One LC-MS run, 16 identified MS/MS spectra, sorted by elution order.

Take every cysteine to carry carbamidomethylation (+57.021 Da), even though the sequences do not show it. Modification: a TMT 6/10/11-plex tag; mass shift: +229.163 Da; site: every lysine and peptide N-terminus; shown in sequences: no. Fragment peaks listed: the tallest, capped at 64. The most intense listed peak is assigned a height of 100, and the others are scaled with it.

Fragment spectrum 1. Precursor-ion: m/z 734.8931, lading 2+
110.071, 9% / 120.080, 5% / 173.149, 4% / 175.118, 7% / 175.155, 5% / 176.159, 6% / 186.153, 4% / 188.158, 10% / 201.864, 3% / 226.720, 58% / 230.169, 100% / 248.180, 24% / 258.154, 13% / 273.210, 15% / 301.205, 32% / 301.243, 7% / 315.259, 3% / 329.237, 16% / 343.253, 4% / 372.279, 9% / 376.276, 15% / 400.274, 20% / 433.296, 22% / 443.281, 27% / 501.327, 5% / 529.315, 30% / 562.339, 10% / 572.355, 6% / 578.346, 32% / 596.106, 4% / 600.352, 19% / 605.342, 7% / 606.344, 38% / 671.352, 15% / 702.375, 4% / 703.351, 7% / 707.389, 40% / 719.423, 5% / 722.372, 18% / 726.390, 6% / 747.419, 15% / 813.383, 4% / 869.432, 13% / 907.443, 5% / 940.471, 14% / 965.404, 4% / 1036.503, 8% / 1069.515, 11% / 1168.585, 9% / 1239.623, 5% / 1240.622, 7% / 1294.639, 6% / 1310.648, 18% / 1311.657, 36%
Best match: AVEAFCEGK
P(correct): 0.99
Modifications: only the fixed ones
Precursor error: -5.5 ppm
Explained intensity: 48%
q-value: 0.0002
Order not fixed by the main ion series: none
Peak annotations: 376.276 = y1 | 433.296 = y2 | 562.339 = y3 | 722.372 = y4 | 869.432 = y5 | 940.471 = y6 | 1069.515 = y7 | 1168.585 = y8 | 301.205 = b1 | 400.274 = b2 | 529.315 = b3 | 600.352 = b4 | 747.419 = b5 | 907.443 = b6 | 1036.503 = b7 | 273.210 = a1 | 372.279 = a2 | 501.327 = a3 | 572.355 = a4 | 719.423 = a5 | 726.390 = precursor-NH3(2+) | 120.080 = immonium F | 230.169 = tag ion

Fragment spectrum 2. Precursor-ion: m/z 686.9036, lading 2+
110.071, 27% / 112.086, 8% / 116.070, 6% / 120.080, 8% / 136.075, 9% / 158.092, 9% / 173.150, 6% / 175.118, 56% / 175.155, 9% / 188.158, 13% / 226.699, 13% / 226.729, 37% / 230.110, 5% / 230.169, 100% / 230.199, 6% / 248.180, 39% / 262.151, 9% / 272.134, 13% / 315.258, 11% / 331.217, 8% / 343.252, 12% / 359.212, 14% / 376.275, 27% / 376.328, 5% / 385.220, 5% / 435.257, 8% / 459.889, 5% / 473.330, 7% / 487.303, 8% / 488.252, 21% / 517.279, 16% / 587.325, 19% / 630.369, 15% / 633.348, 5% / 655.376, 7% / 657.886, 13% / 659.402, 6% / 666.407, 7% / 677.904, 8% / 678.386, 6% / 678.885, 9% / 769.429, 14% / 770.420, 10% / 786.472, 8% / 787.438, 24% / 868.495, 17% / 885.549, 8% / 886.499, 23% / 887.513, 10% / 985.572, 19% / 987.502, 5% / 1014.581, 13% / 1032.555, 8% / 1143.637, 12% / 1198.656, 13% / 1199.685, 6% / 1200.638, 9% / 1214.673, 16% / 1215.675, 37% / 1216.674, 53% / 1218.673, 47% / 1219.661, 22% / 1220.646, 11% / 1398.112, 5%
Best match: EEVVTVVVNR
P(correct): 0.99
Modifications: only the fixed ones
Precursor error: +0.1 ppm
Explained intensity: 44%
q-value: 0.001
Order not fixed by the main ion series: V4-T5, V8-N9
Peak annotations: 175.118 = y1 | 487.303 = y4 | 786.472 = y7 | 885.549 = y8 | 1014.581 = y9 | 359.212 = b1 | 488.252 = b2 | 587.325 = b3 | 787.438 = b5 | 886.499 = b6 | 985.572 = b7 | 1198.656 = b9 | 158.092 = y1-NH3 | 272.134 = y2-NH3 | 385.220 = y7-NH3(2+) | 769.429 = b5-H2O | 868.495 = b6-H2O | 331.217 = a1 | 677.904 = precursor-H2O(2+) | 678.386 = precursor-NH3(2+) | 112.086 = immonium R-NH3 | 230.169 = tag ion | 678.885 = precursor-NH3(2+) M+1 | 770.420 = b5-H2O M+1 | 887.513 = b6 M+1

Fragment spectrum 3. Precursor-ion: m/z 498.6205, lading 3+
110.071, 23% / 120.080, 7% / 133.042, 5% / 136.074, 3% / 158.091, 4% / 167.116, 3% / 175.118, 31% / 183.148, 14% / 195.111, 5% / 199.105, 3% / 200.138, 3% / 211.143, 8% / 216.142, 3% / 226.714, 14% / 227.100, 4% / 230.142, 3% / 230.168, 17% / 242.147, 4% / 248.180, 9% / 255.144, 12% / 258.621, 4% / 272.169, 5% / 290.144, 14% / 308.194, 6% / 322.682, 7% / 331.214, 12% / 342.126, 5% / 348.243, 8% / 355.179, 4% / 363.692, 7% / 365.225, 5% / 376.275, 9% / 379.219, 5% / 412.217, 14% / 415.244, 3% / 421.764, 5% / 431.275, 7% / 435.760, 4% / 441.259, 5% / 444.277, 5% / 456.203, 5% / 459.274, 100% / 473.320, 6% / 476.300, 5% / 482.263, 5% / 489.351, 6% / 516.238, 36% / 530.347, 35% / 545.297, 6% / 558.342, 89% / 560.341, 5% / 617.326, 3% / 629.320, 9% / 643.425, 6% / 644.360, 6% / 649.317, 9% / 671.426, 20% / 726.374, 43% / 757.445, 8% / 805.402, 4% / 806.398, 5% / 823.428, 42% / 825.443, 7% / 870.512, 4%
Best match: TQVIPPLPEDR
P(correct): 0.99
Modifications: only the fixed ones
Precursor error: -3.7 ppm
Explained intensity: 72%
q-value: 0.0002
Order not fixed by the main ion series: P8-E9
Peak annotations: 175.118 = y1 | 290.144 = y2 | 516.238 = y4 | 258.621 = y4(2+) | 629.320 = y5 | 726.374 = y6 | 363.692 = y6(2+) | 823.428 = y7 | 412.217 = y7(2+) | 331.214 = b1 | 459.274 = b2 | 558.342 = b3 | 671.426 = b4 | 158.091 = y1-NH3 | 355.179 = y6-NH3(2+) | 806.398 = y7-NH3 | 441.259 = b2-H2O | 431.275 = a2 | 530.347 = a3 | 643.425 = a4 | 167.116 = int. PP-CO | 183.148 = int. IP-CO | 195.111 = int. PP | 199.105 = int. PE-CO | 211.143 = int. IP | 227.100 = int. PE | 308.194 = int. IPP | 342.126 = int. PED | 649.317 = int. PPLPED | 230.168 = tag ion

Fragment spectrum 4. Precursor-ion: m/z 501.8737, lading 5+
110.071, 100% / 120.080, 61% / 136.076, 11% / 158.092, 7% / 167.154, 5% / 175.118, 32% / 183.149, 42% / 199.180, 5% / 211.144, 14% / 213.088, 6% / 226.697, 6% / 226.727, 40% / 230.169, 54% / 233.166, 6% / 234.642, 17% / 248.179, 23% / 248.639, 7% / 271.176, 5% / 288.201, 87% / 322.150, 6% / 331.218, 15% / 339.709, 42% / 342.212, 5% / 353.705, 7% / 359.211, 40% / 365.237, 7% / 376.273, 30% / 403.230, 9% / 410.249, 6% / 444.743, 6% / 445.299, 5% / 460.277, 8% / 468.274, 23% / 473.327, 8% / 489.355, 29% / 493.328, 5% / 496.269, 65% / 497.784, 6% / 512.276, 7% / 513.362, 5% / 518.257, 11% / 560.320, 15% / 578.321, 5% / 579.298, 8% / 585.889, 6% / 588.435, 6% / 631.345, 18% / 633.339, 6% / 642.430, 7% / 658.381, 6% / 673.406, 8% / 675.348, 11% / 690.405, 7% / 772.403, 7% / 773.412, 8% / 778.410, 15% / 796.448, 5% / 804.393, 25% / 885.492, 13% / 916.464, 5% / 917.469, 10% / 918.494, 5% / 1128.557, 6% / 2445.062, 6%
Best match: EHPIIDSKPDHFLDDLR
P(correct): 0.99
Modifications: only the fixed ones
Precursor error: -4.3 ppm
Explained intensity: 61%
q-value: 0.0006
Order not fixed by the main ion series: P3-I4, D6-K8, P9-H11
Peak annotations: 175.118 = y1 | 288.201 = y2 | 403.230 = y3 | 518.257 = y4 | 631.345 = y5 | 778.410 = y6 | 359.211 = b1 | 496.269 = b2 | 248.639 = b2(2+) | 353.705 = b4(2+) | 410.249 = b5(2+) | 460.277 = b8(3+) | 158.092 = y1-NH3 | 271.176 = y2-NH3 | 331.218 = a1 | 468.274 = a2 | 183.149 = int. PI-CO | 211.144 = int. PI | 213.088 = int. PD | 445.299 = int. SK | 560.320 = int. DSK | 673.406 = int. IDSK | 110.071 = immonium H | 120.080 = immonium F | 230.169 = tag ion

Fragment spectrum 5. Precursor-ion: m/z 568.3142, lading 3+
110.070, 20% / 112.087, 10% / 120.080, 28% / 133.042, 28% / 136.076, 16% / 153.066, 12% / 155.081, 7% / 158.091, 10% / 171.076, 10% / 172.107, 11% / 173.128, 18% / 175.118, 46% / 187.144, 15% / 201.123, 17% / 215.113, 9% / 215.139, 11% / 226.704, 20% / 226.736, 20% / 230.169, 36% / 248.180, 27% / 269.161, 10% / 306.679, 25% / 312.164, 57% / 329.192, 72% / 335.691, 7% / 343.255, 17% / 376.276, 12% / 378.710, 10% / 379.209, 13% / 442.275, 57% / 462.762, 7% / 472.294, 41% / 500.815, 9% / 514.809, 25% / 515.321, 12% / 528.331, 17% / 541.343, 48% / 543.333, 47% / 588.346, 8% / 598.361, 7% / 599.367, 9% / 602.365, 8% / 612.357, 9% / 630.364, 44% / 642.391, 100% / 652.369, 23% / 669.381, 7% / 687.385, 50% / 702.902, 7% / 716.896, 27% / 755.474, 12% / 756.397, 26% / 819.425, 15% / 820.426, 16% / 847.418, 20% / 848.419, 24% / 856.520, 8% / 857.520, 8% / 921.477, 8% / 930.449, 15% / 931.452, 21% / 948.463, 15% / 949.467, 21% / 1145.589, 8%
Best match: LEASGCTLTVLPGR
P(correct): 0.99
Modifications: only the fixed ones
Precursor error: -4.6 ppm
Explained intensity: 62%
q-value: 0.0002
Order not fixed by the main ion series: P12-G13
Peak annotations: 175.118 = y1 | 329.192 = y3 | 442.275 = y4 | 541.343 = y5 | 642.391 = y6 | 755.474 = y7 | 856.520 = y8 | 343.255 = b1 | 472.294 = b2 | 543.333 = b3 | 630.364 = b4 | 687.385 = b5 | 847.418 = b6 | 948.463 = b7 | 158.091 = y1-NH3 | 215.113 = y2-NH3 | 312.164 = y3-NH3 | 612.357 = b4-H2O | 930.449 = b7-H2O | 602.365 = a4 | 819.425 = a6 | 155.081 = int. PG | 173.128 = int. TV-CO | 187.144 = int. TL-CO | 201.123 = int. TV | 215.139 = int. TL | 112.087 = immonium R-NH3 | 133.042 = immonium C(cam) | 230.169 = tag ion | 857.520 = y8 M+1

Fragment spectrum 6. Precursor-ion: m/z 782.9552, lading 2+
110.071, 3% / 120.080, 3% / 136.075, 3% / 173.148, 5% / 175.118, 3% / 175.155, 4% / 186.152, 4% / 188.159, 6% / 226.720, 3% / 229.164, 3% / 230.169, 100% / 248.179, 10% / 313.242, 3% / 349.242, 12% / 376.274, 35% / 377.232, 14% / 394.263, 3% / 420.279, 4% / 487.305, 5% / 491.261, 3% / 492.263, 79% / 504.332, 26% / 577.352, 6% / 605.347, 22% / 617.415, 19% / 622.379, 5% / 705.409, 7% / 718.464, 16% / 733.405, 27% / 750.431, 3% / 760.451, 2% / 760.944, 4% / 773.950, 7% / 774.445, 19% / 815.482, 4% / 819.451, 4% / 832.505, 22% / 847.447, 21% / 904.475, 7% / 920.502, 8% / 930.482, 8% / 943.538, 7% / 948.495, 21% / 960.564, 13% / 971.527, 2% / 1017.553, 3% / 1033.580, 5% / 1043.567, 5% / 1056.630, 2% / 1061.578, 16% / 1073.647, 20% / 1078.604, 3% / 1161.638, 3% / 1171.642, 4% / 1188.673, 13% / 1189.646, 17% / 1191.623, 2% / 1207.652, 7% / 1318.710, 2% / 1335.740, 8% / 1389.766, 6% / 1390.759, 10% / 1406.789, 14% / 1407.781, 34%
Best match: FDLQNTLQK
P(correct): 0.99
Modifications: only the fixed ones
Precursor error: -4.3 ppm
Explained intensity: 75%
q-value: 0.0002
Order not fixed by the main ion series: none
Peak annotations: 376.274 = y1 | 504.332 = y2 | 617.415 = y3 | 718.464 = y4 | 832.505 = y5 | 960.564 = y6 | 1073.647 = y7 | 1188.673 = y8 | 492.263 = b2 | 605.347 = b3 | 733.405 = b4 | 847.447 = b5 | 948.495 = b6 | 1061.578 = b7 | 1189.646 = b8 | 487.305 = y2-NH3 | 815.482 = y5-NH3 | 943.538 = y6-NH3 | 1056.630 = y7-NH3 | 930.482 = b6-H2O | 1043.567 = b7-H2O | 349.242 = a1 | 577.352 = a3 | 705.409 = a4 | 819.451 = a5 | 920.502 = a6 | 1033.580 = a7 | 1161.638 = a8 | 773.950 = precursor-H2O(2+) | 774.445 = precursor-NH3(2+) | 120.080 = immonium F | 230.169 = tag ion

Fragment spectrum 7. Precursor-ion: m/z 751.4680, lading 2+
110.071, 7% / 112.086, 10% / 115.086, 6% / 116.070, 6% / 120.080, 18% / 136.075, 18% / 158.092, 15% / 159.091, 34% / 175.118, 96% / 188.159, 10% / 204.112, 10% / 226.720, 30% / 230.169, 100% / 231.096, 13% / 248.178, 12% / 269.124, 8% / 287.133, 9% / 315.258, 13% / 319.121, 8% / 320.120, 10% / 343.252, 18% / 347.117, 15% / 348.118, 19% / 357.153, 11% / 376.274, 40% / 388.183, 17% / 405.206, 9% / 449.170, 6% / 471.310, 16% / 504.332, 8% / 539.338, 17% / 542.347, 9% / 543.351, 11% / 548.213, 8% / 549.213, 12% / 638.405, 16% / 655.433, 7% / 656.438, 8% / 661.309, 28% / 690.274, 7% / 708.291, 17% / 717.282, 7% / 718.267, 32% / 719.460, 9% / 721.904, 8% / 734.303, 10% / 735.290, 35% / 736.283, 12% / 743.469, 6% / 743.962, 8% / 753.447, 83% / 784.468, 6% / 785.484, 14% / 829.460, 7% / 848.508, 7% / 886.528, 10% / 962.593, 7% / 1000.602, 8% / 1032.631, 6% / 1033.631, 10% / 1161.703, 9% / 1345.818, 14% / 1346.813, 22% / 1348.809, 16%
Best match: LQALETLQK
P(correct): 0.90
Modifications: only the fixed ones
Precursor error: -4.4 ppm
Explained intensity: 22%
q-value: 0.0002
Order not fixed by the main ion series: T6-L7
Peak annotations: 376.274 = y1 | 504.332 = y2 | 343.252 = b1 | 471.310 = b2 | 542.347 = b3 | 655.433 = b4 | 784.468 = b5 | 638.405 = b4-NH3 | 315.258 = a1 | 230.169 = tag ion

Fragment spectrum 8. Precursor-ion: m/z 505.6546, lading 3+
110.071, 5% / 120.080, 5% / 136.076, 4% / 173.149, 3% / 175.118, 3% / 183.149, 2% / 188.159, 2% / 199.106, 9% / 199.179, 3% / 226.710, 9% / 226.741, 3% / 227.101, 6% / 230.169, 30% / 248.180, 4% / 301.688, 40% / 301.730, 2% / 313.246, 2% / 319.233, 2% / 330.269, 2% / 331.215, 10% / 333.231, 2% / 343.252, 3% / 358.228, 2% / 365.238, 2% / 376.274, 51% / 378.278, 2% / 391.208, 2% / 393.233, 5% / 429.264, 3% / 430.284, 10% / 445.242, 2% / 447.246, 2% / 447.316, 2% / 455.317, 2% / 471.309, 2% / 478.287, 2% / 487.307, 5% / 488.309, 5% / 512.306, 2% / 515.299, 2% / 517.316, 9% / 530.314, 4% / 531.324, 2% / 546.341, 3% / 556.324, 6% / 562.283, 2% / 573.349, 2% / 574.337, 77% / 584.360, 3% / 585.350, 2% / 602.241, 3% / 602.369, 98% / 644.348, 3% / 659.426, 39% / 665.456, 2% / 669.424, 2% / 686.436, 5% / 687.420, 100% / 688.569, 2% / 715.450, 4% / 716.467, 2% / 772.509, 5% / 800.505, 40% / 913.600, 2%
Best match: TVSGILLPEK
P(correct): 0.99
Modifications: only the fixed ones
Precursor error: -4.3 ppm
Explained intensity: 82%
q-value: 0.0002
Order not fixed by the main ion series: P8-E9
Peak annotations: 376.274 = y1 | 602.369 = y3 | 301.688 = y3(2+) | 715.450 = y4 | 358.228 = y4(2+) | 471.309 = y6(2+) | 331.215 = b1 | 430.284 = b2 | 517.316 = b3 | 574.337 = b4 | 687.420 = b5 | 800.505 = b6 | 487.307 = y2-H2O | 584.360 = y3-H2O | 556.324 = b4-H2O | 546.341 = a4 | 659.426 = a5 | 772.509 = a6 | 199.106 = int. PE-CO | 227.101 = int. PE | 230.169 = tag ion

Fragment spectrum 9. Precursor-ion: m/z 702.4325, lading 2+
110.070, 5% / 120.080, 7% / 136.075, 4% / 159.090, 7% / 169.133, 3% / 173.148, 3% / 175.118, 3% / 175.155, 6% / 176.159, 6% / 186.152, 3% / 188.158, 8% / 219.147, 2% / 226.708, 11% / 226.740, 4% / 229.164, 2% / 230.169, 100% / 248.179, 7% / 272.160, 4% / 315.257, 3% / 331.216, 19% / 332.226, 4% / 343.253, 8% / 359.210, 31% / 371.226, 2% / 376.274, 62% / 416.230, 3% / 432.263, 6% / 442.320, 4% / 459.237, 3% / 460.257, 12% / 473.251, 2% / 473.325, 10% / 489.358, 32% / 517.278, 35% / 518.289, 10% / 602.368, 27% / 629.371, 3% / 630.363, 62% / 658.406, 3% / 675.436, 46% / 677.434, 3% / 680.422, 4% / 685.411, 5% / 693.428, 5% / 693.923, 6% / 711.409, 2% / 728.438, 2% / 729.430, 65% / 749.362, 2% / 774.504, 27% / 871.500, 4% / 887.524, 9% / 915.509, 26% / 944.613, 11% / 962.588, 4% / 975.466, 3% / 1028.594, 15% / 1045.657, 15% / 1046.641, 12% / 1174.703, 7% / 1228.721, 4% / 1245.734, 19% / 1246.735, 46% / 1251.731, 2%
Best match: ETGIVWLK
P(correct): 0.99
Modifications: only the fixed ones
Precursor error: -6.1 ppm
Explained intensity: 73%
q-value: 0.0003
Protein: (thale cress) hypothetical protein (At1g56580, A0A178WAJ6)
Order not fixed by the main ion series: none
Peak annotations: 376.274 = y1 | 489.358 = y2 | 675.436 = y3 | 774.504 = y4 | 944.613 = y6 | 1045.657 = y7 | 359.210 = b1 | 460.257 = b2 | 517.278 = b3 | 630.363 = b4 | 729.430 = b5 | 915.509 = b6 | 1028.594 = b7 | 658.406 = y3-NH3 | 331.216 = a1 | 432.263 = a2 | 602.368 = a4 | 887.524 = a6 | 693.428 = precursor-H2O(2+) | 693.923 = precursor-NH3(2+) | 272.160 = int. TGI | 371.226 = int. TGIV | 159.090 = immonium W | 230.169 = tag ion | 518.289 = b3 M+1

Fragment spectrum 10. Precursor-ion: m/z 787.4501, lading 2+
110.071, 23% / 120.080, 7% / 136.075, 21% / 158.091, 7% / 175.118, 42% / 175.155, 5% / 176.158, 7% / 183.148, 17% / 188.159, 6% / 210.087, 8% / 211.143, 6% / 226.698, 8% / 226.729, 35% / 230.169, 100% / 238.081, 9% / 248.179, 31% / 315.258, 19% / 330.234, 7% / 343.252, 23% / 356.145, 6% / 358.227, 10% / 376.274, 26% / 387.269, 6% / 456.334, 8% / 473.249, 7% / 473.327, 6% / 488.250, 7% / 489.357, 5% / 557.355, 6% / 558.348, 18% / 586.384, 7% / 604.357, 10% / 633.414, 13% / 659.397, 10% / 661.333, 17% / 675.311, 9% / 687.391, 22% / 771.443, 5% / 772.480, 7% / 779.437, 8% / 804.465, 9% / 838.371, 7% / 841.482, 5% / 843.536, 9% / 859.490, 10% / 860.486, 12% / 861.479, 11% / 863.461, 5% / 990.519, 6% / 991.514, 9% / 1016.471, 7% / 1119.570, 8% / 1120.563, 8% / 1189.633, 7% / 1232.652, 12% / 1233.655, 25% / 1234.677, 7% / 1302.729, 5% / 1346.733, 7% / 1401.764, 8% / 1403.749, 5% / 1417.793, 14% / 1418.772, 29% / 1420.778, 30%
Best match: ILEEGSLSELVR
P(correct): 0.90
Modifications: only the fixed ones
Precursor error: -4.4 ppm
Explained intensity: 27%
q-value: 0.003
Order not fixed by the main ion series: S6-E9, L10-V11
Peak annotations: 175.118 = y1 | 387.269 = y3 | 860.486 = y8 | 343.252 = b1 | 456.334 = b2 | 771.443 = b5 | 158.091 = y1-NH3 | 315.258 = a1 | 230.169 = tag ion | 861.479 = y8 M+1

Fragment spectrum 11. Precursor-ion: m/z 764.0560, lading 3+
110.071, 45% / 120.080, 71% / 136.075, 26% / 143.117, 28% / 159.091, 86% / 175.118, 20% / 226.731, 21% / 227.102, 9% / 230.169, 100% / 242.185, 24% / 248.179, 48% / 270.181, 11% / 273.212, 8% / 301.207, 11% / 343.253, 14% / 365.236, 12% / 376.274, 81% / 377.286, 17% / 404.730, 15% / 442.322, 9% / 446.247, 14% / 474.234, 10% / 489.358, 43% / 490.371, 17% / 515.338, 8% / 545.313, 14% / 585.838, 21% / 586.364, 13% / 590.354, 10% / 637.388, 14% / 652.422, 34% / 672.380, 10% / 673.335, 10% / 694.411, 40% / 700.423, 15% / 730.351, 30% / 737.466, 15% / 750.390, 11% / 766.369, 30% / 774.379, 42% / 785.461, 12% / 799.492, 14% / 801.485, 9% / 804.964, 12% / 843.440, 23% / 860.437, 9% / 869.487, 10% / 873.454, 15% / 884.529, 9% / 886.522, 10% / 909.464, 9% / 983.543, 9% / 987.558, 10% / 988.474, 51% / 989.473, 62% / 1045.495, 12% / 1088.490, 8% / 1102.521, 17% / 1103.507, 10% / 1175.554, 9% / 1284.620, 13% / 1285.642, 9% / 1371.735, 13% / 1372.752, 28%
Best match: SEVNDVDWESTFYLK
P(correct): 0.99
Modifications: only the fixed ones
Precursor error: -4.8 ppm
Explained intensity: 47%
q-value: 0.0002
Protein: 1-aminocyclopropane-1-carboxylate oxidase 4 (ACO4, Q06588)
Order not fixed by the main ion series: S1-E2, N4-D5, W8-E9, S10-T11
Peak annotations: 376.274 = y1 | 489.358 = y2 | 652.422 = y3 | 799.492 = y4 | 987.558 = y6 | 446.247 = b2 | 545.313 = b3 | 774.379 = b5 | 873.454 = b6 | 988.474 = b7 | 750.390 = y10-NH3(2+) | 120.080 = immonium F | 136.075 = immonium Y | 159.091 = immonium W | 230.169 = tag ion | 989.473 = b7 M+1

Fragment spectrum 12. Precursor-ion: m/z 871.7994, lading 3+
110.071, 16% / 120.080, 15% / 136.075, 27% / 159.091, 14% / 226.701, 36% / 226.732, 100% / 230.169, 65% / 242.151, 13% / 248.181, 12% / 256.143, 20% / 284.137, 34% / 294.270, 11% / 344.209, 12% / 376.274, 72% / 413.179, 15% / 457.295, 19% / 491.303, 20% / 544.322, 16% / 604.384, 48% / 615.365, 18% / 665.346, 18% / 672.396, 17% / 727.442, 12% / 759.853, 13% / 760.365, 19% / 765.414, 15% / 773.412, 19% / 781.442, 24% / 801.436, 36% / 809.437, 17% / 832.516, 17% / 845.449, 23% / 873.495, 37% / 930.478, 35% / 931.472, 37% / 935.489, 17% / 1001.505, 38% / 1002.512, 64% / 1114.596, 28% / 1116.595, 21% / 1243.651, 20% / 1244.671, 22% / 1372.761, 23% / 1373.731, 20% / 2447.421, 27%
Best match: NLSAGEEALQPWEQNILDK
P(correct): 0.99
Modifications: only the fixed ones
Precursor error: -3.4 ppm
Explained intensity: 41%
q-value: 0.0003
Order not fixed by the main ion series: Q10-I16
Peak annotations: 376.274 = y1 | 491.303 = y2 | 604.384 = y3 | 344.209 = b1 | 457.295 = b2 | 544.322 = b3 | 615.365 = b4 | 672.396 = b5 | 801.436 = b6 | 930.478 = b7 | 1001.505 = b8 | 1114.596 = b9 | 413.179 = int. PWE | 159.091 = immonium W | 230.169 = tag ion | 931.472 = b7 M+1

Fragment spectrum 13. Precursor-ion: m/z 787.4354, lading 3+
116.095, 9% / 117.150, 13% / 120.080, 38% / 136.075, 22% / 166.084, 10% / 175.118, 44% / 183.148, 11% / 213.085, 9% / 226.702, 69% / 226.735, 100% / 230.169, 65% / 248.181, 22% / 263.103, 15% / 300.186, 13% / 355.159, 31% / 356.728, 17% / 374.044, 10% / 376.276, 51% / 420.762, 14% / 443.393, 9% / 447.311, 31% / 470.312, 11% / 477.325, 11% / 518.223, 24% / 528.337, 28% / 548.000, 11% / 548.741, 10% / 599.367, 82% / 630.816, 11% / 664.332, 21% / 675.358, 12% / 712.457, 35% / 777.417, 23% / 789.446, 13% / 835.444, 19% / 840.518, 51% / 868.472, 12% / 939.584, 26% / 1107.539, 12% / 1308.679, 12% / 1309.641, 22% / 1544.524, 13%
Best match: LANALQVLTTSNQLSSSLDR
P(correct): 0.90
Modifications: only the fixed ones
Precursor error: -2.8 ppm
Explained intensity: 36%
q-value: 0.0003
Order not fixed by the main ion series: L1-N3, T9-Q13, S15-D19
Peak annotations: 175.118 = y1 | 664.332 = y6 | 777.417 = y7 | 1308.679 = y12 | 528.337 = b3 | 599.367 = b4 | 712.457 = b5 | 840.518 = b6 | 939.584 = b7 | 230.169 = tag ion

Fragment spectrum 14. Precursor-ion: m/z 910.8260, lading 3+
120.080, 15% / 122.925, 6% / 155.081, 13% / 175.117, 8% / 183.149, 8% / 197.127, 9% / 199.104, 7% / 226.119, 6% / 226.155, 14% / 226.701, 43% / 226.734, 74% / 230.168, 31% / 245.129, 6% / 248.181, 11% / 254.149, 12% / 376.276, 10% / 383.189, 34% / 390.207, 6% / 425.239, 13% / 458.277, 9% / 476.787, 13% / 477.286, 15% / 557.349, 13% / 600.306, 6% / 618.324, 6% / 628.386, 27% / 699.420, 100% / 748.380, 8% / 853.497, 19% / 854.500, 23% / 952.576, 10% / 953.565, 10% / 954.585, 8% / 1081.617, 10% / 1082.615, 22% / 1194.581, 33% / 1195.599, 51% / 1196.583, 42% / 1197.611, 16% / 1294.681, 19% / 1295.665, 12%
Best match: EVVAAPGVELGSVVPFTTMQGAVSR
P(correct): 0.90
Modifications: only the fixed ones
Precursor error: -2.3 ppm
Explained intensity: 45%
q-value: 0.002
Order not fixed by the main ion series: E1-V2, P6-G7, L10-V14, P15-T18, M19-S24
Peak annotations: 175.117 = y1 | 748.380 = y7 | 1194.581 = y11 | 458.277 = b2 | 557.349 = b3 | 628.386 = b4 | 699.420 = b5 | 853.497 = b7 | 952.576 = b8 | 1081.617 = b9 | 245.129 = y2-NH3 | 600.306 = y6-NH3 | 226.119 = int. APG | 254.149 = int. PGV | 383.189 = int. PGVE | 120.080 = immonium F | 230.168 = tag ion | 953.565 = b8 M+1

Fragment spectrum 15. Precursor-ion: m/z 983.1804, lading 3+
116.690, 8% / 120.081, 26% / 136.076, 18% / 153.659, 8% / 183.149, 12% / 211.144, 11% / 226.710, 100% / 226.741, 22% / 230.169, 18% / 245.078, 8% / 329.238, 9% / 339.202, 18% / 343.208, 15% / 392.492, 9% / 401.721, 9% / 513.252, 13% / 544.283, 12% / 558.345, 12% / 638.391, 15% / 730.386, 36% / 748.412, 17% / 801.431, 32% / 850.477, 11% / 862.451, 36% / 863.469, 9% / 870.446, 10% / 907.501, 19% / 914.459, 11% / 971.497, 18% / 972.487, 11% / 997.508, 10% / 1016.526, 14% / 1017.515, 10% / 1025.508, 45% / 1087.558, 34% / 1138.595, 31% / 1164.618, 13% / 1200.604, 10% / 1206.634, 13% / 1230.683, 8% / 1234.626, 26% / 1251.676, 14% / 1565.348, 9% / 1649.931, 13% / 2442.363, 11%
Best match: VAASGDASQAFPLQFGSLGPDLM(+15.99)VPAR
P(correct): 0.90
Modifications: oxidation on M23
Precursor error: +2.8 ppm
Explained intensity: 43%
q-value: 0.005
Order not fixed by the main ion series: A2-S4, G5-D6, S8-Q9, P12-L18, G19-V24, P25-R27
Peak annotations: 343.208 = y3 | 971.497 = y9 | 329.238 = b1 | 558.345 = b4 | 730.386 = b6 | 801.431 = b7 | 1016.526 = b9 | 1087.558 = b10 | 1234.626 = b11 | 638.391 = y6-CH4SO | 850.477 = y8-CH4SO | 907.501 = y9-CH4SO | 870.446 = b8-H2O | 1206.634 = a11 | 339.202 = int. PLQ | 120.081 = immonium F | 230.169 = tag ion | 972.487 = y9 M+1 | 1017.515 = b9 M+1

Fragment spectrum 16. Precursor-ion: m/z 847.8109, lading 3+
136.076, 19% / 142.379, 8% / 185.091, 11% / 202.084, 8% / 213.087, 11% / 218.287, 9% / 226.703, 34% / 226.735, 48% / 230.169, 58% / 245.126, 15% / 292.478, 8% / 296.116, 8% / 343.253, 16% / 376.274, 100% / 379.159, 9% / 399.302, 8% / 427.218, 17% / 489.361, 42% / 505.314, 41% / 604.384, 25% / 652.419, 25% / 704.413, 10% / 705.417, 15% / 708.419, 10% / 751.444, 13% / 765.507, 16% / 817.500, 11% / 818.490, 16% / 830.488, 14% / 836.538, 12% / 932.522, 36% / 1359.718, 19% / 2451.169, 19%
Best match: LYPTIDPTLDPSYALYLK
P(correct): 0.99
Modifications: only the fixed ones
Precursor error: -3.0 ppm
Explained intensity: 54%
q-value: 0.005
Order not fixed by the main ion series: Y2-T4, P7-Y13
Peak annotations: 376.274 = y1 | 489.361 = y2 | 652.419 = y3 | 765.507 = y4 | 836.538 = y5 | 343.253 = b1 | 704.413 = b4 | 817.500 = b5 | 932.522 = b6 | 185.091 = int. PS | 213.087 = int. DP | 427.218 = int. PTID | 136.076 = immonium Y | 230.169 = tag ion

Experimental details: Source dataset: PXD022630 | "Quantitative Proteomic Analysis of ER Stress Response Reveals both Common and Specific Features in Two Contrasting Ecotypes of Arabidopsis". The sample originates from Arabidopsis thaliana. Sample details: material: whole seedlings. Proteins were proteolysed with trypsin. Fragmentation was carried out by HCD, with Q Exactive as the instrument.